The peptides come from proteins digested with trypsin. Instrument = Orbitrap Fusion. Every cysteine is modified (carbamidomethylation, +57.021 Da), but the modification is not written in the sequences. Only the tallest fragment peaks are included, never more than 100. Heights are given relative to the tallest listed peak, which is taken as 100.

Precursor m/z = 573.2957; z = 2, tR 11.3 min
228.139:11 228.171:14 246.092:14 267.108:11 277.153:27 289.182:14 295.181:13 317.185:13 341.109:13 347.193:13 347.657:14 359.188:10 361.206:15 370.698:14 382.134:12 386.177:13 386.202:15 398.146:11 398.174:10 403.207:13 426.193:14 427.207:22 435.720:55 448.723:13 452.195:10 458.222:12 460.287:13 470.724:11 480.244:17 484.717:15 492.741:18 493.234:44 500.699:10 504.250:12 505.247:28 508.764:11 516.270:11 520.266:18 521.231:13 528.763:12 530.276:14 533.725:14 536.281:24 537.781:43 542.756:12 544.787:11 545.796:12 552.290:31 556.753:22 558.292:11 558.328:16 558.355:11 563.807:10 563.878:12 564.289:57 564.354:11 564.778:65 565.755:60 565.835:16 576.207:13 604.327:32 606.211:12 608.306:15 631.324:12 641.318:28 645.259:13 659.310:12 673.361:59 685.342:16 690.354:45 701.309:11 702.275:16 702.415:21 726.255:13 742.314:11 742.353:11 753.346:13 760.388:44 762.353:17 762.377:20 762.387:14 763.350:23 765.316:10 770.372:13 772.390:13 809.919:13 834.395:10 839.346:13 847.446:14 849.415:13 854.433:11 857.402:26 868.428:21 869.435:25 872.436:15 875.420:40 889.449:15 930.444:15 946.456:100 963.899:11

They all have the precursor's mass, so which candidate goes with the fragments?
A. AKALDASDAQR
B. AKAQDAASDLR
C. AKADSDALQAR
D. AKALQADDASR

C

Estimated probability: 0.99
Peaks accounted for: b4 = 386.202; y10²⁺ = 537.781; y5 = 558.328; precursor-H2O²⁺ = 564.289; precursor-NH3²⁺ = 564.778; b7 = 659.310; y6 = 673.361; y7 = 760.388; b8 = 772.390; y8-H2O = 857.402; y8 = 875.420; y9 = 946.456